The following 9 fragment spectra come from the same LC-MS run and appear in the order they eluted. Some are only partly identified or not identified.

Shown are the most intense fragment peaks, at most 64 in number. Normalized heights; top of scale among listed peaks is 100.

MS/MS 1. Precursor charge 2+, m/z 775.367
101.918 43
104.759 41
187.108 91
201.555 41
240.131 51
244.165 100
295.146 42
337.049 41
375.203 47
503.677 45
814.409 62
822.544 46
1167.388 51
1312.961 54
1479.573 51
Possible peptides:
1) VSADSSTSPNEVMPK picked at isotope +1 (confidence 90%)
Mods: none
Calculated monoisotopic mass: 1547.7137 Da
Precursor neutral mass: 1548.719 Da (M+1 peak)
Annotated peaks:
244.17: y2
187.11: b2
814.41: y7
240.13: b3-H2O
375.20: y3

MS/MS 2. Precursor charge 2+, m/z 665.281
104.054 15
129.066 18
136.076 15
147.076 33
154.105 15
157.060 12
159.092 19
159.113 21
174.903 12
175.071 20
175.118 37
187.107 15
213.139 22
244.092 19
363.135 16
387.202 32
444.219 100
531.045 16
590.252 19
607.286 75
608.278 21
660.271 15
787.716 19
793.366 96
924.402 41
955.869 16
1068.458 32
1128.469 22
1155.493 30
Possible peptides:
1) SSSGSMWYGPDR (confidence 99%)
Mods: none
Calculated monoisotopic mass: 1328.5456 Da
Precursor neutral mass: 1328.547 Da
Annotated peaks:
444.22: y4
793.37: y6
607.29: y5
924.40: y7
175.12: y1
147.08: a2
1068.46: y9
387.20: y3
1155.49: y10
175.07: b2
244.09: b3-H2O
590.25: y5-NH3
159.09: imm(W)
363.14: int. SGSM
136.08: imm(Y)
104.05: imm(M)
157.06: b2-H2O

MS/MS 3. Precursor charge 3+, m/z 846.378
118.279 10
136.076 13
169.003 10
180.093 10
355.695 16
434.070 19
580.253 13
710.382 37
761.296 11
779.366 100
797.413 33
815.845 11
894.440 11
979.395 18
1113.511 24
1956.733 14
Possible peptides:
1) MYQGGAGGEGAPPSYGGSDSPPSGAGPK picked at isotope +1 (confidence 60%)
Precursor neutral mass: 2536.112 Da (M+1 peak)
Annotated peaks:
779.37: y17++
710.38: y8
797.41: y9
1113.51: y13
979.40: b11
355.70: y8++
136.08: imm(Y)
894.44: y10-H2O

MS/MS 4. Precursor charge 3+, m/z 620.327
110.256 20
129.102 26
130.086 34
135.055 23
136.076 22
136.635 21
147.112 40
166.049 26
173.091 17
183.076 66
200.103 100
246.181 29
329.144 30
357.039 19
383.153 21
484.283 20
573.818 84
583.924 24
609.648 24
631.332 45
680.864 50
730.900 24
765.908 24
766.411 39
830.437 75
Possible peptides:
1) AQEAVVN(deam)GRPFSENLVK (confidence 85%)
Mods: deamidation on N7
Calculated monoisotopic mass: 1857.9585 Da
Precursor neutral mass: 1857.959 Da
Annotated peaks:
200.10: b2
573.82: y10++
830.44: y15++
183.08: b2-NH3
680.86: y12++
631.33: y11++
147.11: y1
130.09: y1-NH3
329.14: b3
246.18: y2
129.10: y1-H2O
383.15: b4-NH3

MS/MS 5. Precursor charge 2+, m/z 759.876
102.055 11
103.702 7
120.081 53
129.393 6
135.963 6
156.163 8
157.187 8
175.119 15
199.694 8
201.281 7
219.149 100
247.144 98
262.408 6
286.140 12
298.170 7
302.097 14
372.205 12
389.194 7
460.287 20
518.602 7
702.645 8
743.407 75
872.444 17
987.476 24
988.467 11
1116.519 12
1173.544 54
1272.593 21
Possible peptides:
1) VFVGEDEPADSVVR (confidence 99%)
Mods: none
Calculated monoisotopic mass: 1517.7362 Da
Precursor neutral mass: 1517.737 Da
Annotated peaks:
219.15: a2
247.14: b2
743.41: y7
1173.54: y11
120.08: imm(F)
987.48: y9
1272.59: y12
460.29: y4
872.44: y8
175.12: y1
302.10: int. GED
286.14: int. VGE
1116.52: y10
372.21: y7++
102.06: imm(E)

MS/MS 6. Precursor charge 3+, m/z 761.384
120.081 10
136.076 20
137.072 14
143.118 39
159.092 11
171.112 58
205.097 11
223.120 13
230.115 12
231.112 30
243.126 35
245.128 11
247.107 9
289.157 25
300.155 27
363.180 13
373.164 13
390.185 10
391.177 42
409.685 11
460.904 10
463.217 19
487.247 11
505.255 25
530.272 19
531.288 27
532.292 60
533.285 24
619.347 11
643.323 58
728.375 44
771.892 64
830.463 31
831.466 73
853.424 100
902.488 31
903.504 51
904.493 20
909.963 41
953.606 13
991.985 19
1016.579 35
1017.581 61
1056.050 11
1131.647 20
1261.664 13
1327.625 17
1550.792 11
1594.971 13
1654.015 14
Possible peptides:
1) AVEYLYSGIPESAEMRPVGGR picked at isotope +1 (confidence 90%)
Mods: none
Calculated monoisotopic mass: 2280.1209 Da
Precursor neutral mass: 2281.130 Da (M+1 peak)
Annotated peaks:
853.42: y16++
771.89: y15++
171.11: b2
643.32: y12++
728.38: y14++
909.96: y17++
143.12: a2
300.16: b3
289.16: y3
136.08: imm(Y)
463.22: b4
530.27: y10++

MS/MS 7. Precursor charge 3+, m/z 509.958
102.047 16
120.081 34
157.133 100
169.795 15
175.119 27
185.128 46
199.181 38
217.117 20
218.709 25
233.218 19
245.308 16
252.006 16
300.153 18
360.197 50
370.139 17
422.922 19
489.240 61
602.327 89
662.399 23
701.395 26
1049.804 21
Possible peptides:
1) AILGEGATLVLEGQR picked at isotope +1 (confidence 90%)
Mods: none
Calculated monoisotopic mass: 1525.8464 Da
Precursor neutral mass: 1526.852 Da (M+1 peak)
Annotated peaks:
157.13: a2
602.33: y5
489.24: y4
360.20: y3
185.13: b2
175.12: y1
701.40: y6
300.15: int. LGE

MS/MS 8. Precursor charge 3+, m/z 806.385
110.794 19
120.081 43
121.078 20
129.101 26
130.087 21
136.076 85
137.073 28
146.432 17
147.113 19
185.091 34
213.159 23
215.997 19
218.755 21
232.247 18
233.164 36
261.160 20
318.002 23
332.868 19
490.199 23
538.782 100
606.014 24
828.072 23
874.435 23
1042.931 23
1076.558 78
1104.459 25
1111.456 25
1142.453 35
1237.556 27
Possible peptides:
1) M(ox)DSHIYTDYVVPPSYDSLLGK picked at isotope +1 (confidence 60%)
Precursor neutral mass: 2416.133 Da (M+1 peak)
Annotated peaks:
538.78: y10++
136.08: imm(Y)
1076.56: y10
1142.45: b9
185.09: int. PS
129.10: y1-H2O
490.20: b8++
130.09: y1-NH3
147.11: y1

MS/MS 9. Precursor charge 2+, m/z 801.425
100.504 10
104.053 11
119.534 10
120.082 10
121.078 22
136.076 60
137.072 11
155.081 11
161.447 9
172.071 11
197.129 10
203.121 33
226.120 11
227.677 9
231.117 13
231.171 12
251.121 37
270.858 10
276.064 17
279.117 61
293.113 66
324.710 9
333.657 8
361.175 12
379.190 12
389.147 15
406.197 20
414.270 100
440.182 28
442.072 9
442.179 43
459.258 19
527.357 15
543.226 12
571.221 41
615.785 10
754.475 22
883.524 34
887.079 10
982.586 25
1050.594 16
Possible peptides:
1) MVDC(cam)LVEGGIIPGIK picked at isotope +1 (confidence 90%)
Mods: carbamidomethylation on C4
Calculated monoisotopic mass: 1599.8364 Da
Precursor neutral mass: 1600.835 Da (M+1 peak)
Annotated peaks:
414.27: y4
883.52: y9
203.12: a2
982.59: y10
754.48: y8
527.36: y5
389.15: int. DC(cam)L
231.12: b2
104.05: imm(M)

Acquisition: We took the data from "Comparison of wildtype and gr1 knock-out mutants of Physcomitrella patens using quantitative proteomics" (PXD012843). Sample source (organism): Physcomitrium patens. Sample conditions: material: protonema; treatment: high light; time: 1 h; mixed genotypes: wild type background (plastid roGFP2 sensor line) and gr1 knockout. Protein digestion was performed with trypsin. Peptides were fragmented with HCD and the spectra were recorded on Q Exactive.